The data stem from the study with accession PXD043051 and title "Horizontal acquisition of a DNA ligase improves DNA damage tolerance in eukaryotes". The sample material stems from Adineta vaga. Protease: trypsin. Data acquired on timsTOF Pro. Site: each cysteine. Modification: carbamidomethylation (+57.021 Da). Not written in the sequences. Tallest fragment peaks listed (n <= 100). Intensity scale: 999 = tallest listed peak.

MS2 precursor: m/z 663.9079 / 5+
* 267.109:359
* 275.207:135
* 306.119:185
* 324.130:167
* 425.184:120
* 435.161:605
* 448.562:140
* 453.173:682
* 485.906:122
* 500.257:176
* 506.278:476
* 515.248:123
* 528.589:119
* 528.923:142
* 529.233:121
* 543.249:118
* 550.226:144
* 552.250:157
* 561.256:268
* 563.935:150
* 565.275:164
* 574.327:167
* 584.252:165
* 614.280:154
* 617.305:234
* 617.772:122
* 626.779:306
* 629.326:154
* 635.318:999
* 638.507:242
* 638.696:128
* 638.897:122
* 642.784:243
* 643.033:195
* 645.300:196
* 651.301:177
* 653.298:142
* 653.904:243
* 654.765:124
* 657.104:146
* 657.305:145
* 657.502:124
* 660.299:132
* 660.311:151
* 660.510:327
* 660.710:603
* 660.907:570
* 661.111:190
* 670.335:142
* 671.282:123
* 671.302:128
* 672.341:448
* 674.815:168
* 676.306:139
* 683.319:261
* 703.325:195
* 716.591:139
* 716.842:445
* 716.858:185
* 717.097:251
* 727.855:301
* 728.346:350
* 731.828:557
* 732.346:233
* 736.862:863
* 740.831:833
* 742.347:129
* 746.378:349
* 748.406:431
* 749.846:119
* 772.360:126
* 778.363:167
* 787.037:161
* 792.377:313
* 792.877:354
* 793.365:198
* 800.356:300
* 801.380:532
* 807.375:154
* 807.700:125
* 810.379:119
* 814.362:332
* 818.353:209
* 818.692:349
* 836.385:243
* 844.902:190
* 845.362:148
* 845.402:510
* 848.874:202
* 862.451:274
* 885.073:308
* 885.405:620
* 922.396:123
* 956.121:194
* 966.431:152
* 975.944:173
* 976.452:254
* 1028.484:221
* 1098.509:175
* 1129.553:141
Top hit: not identified